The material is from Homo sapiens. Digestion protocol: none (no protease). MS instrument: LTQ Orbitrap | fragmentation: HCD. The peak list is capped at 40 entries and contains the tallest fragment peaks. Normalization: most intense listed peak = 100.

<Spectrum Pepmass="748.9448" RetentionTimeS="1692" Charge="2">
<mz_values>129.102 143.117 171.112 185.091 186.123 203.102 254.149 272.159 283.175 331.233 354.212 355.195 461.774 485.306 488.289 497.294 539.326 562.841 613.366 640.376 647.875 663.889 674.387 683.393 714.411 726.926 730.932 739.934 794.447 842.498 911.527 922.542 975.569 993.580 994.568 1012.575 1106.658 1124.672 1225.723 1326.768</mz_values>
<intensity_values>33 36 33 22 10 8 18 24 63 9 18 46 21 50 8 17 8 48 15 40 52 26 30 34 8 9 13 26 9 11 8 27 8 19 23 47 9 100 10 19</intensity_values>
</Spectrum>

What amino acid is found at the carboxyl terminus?
That is leucine or isoleucine (L/I).

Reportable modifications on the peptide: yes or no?
No, there is none to report.

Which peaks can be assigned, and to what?
  331.233 y_3 +KAL
  485.306 y_5 +PG
  714.411 y_8 +GAT
  842.498 y_9 +K
  1124.672 y_12 +PGK
  562.841 y_12²⁺
  1225.723 y_13 +T
  613.366 y_13²⁺
  1326.768 y_14 +T
  663.889 y_14²⁺
  171.112 b_2 +AV
  272.159 b_3 +T
  911.527 b_10
  1012.575 b_11 +T
  647.875 b_14²⁺ +PGK
  683.393 b_15²⁺ +A
  1106.658 y_12-H2O
  254.149 b_3-H2O
  355.195 b_4-H2O
  994.568 b_11-H2O
  674.387 b_15-H2O²⁺
  143.117 a_2
  739.934 prec-H2O²⁺
  185.091 int. TT-H2O
  186.123 int. GK
  203.102 int. TT
  283.175 int. PGK
  354.212 int. PGKA
  539.326 int. PGKKGA

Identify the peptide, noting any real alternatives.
{"AVTTPGKKGATPGKAL": "99%"}